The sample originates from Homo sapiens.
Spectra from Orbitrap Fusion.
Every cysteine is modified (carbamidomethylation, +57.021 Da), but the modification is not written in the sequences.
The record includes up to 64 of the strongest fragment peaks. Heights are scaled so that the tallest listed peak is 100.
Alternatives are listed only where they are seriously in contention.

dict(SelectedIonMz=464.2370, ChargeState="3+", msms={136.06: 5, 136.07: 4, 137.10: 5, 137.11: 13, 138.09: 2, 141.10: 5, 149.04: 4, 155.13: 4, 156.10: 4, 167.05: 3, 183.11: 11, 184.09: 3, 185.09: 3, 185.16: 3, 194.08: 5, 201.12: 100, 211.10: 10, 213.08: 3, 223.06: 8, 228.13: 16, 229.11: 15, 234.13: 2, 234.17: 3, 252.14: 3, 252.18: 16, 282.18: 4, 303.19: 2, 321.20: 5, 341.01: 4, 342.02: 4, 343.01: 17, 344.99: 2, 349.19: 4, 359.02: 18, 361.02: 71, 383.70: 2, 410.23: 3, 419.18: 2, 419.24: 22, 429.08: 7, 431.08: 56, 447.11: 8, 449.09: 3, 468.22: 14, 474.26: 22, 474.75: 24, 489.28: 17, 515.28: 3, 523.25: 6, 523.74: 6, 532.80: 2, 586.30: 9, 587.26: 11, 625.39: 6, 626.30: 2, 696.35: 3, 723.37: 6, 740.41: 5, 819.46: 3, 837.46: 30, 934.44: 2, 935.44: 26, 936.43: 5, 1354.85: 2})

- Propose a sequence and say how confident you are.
  #1 DLVQPDK(+8)PAS(ph)PK(+8) [0.99]

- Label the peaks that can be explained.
  - 137.11: y1-H2O
- 155.13: y1
- 185.09: int PD-CO
- 201.12: a2
- 211.10: b2-H2O
- 213.08: int PD
- 228.13: int VQ
- 229.11: b2
- 234.17: y2-H2O
- 252.14: int DK(+8)
- 252.18: y2
- 321.20: y3-H3PO4
- 349.19: int PDK(+8)
- 419.24: y8-H3PO4²⁺
- 468.22: y8²⁺
- 489.28: y5-H3PO4
- 523.25: y9-H2O²⁺
- 523.74: y9-NH3²⁺
- 532.80: y10-H3PO4²⁺
- 587.26: y5
- 625.39: y6-H3PO4
- 723.37: y6
- 740.41: y7-H3PO4
- 837.46: y8-H3PO4
- 935.44: y8
- 936.43: y8 13C

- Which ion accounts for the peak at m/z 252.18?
  m/z 252.18 corresponds to y2, i.e. the last 2 residues (PK), charge 1+.

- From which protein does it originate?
  Zinc finger CCCH domain-containing protein 14 (ZC3H14, Q6PJT7), residues 506 to 517.

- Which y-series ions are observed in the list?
  y1, y2, y5, y6 and y8.

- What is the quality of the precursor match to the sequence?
  The error is +1.1 ppm, given a calculated m/z of 464.2365.